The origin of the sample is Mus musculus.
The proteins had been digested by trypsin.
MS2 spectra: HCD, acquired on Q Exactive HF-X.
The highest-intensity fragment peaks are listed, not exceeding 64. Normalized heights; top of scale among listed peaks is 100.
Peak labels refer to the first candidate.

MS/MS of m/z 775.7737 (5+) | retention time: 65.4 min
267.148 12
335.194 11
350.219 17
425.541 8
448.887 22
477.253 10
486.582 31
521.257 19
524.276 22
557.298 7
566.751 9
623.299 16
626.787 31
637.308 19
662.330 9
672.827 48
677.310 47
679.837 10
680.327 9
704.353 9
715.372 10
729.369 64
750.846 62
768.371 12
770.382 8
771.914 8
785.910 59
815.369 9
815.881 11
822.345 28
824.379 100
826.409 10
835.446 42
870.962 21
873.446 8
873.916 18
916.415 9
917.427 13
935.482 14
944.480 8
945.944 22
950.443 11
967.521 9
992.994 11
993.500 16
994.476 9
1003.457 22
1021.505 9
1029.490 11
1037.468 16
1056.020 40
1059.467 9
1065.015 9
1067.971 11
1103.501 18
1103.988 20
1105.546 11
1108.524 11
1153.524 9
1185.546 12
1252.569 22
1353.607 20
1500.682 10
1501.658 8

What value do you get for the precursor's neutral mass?
Neutral mass = 5 × (m/z − 1.00728) = 3873.832 Da.

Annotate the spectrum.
{"y(3) +STK": 335.194, "y(5) +GE": 521.257, "y(8) +GED": 822.345, "y(9) +K": 950.443, "y(10) +S": 1037.468, "y(11) +A": 1108.524, "y(13) +GS": 1252.569, "y(13)^2": 626.787, "y(14) +T": 1353.607, "y(14)^2": 677.310, "y(15) +F": 1500.682, "y(15)^2": 750.846, "y(16)^2 +F": 824.379, "y(17)^2 +V": 873.916, "y(18)^2 +S": 917.427, "y(19)^2 +G": 945.944, "y(20)^2 +D": 1003.457, "y(21)^2 +E": 1067.971, "y(22)^2 +A": 1103.501, "b(3) +IVH": 350.219, "b(12)^2": 637.308, "b(13)^2 +A": 672.827, "b(13)^3": 448.887, "b(14)^2 +L": 729.369, "b(14)^3": 486.582, "b(15)^2 +L": 785.910, "b(15)^3": 524.276, "b(16)^2 +V": 835.446, "b(16)^3": 557.298, "b(17)^2 +A": 870.962, "b(18)^2 +E": 935.482, "b(19)^2 +D": 992.994, "b(19)^3": 662.330, "b(20)^2 +G": 1021.505, "b(21)^2 +S": 1065.015, "y(16)-H2O^2": 815.369, "y(21)-NH3^2": 1059.467, "b(21)-H2O^2": 1056.020, "b(22)-H2O^2": 1105.546, "b(19)^2 isotope": 993.500}

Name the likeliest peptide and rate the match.
#1 IVHFSVGHDGSHALLVAEDGSVFFTGSASKGEDGESTK (prob. 0.99)